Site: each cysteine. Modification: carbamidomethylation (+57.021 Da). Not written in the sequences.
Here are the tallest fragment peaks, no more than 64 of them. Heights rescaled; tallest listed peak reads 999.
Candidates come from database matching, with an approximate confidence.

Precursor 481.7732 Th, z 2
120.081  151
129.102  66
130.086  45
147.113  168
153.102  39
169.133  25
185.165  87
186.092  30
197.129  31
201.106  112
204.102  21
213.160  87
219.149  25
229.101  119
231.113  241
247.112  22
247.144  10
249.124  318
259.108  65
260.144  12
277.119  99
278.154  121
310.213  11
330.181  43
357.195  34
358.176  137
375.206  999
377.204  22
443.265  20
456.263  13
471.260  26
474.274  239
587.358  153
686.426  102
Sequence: EFVLVPMK (almost certain)
Mods: none | Formula: C46H75N9O11S | Calculated monoisotopic mass: 961.5307 Da | Share of listed intensity explained: 88% | Backbone bonds with an ion: 6 of 7 | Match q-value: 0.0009 | Precursor neutral mass: 961.532 Da | Stretches of unproven order: E1-F2
Annotation: y3 at 375.206, a2 at 249.124, y4 at 474.274, y1 at 147.113, y5 at 587.358, imm F at 120.081, b3-18 at 358.176, y2 at 278.154, PM internal at 229.101, PM-28 internal at 201.106, y6 at 686.426, b2 at 277.119, VL-28 internal at 185.165, VL internal at 213.160, y1-18 at 129.102, b2-18 at 259.108, y1-17 at 130.086, y3-18 at 357.195, VP internal at 197.129, b4-18 at 471.260, VP-28 internal at 169.133, FV-28 internal at 219.149, y4-18 at 456.263, y2-18 at 260.144, LVP internal at 310.213, FV internal at 247.144

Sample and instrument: The proteins had been digested by trypsin. Note that the data were acquired on Orbitrap Exploris 480 with HCD fragmentation.